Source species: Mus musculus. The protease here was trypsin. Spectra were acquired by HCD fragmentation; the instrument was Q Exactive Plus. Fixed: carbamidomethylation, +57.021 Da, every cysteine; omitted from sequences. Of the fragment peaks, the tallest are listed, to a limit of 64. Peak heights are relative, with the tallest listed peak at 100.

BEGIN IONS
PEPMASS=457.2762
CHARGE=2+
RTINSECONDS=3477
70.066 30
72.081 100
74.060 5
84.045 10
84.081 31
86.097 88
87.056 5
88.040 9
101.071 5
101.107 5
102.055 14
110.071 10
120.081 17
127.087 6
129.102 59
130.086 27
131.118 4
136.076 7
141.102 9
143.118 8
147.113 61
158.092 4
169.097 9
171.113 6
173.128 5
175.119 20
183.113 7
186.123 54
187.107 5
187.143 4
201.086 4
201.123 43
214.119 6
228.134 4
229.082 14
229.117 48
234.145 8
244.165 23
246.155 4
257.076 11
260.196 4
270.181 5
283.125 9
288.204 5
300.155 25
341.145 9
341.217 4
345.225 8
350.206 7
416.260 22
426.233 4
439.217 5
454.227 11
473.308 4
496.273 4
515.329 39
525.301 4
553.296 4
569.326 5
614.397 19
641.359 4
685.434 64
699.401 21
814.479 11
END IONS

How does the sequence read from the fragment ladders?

Given a precursor m/z of 457.2762 and a charge of 2+, the neutral mass equals 912.538 Da.

Take water plus a proton (19.018) as the start and read the y series from the C-terminus:
y1 175.119: +156.101 = R
y2 246.155: +71.036 = A
y3 345.225: +99.070 = V
y4 416.260: +71.035 = A
y5 515.329: +99.069 = V
y6 614.397: +99.068 = V
y7 685.434: +71.037 = A
y8 814.479: +129.045 = perhaps E
From the end of the y ladder to the whole peptide (MH+): 99.07 = V

b ladder, read from the N-terminal end, beginning with a proton (1.007):
b2 229.117: +228.110 = a gap consistent with D + L/I, or E + V, or M + P
b3 300.155: +71.038 = A
b? 569.326: +269.171 = a gap consistent with L/I + R
Interval from the last b ion to the full peptide (MH+ less H2O): 326.21 = a stretch of undetermined residues

Sequence with mass gaps: V(129.045 Da)AVVAVAR.

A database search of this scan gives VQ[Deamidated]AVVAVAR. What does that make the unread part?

The gap of 129.045 is Q[Deamidated], calculated 129.043.
Whole peptide: calculated 912.539 Da, measured 912.538.

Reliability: 99%
Fragment annotation: 72.081: immonium V, 158.092: y1-NH3, 175.119: y1, 201.123: a2, 229.117: b2, 246.155: y2, 270.181: AVV internal, 283.125: b3-NH3, 300.155: b3, 341.217: AVVA internal, 345.225: y3, 416.260: y4, 515.329: y5, 569.326: b6, 614.397: y6, 685.434: y7, 814.479: y8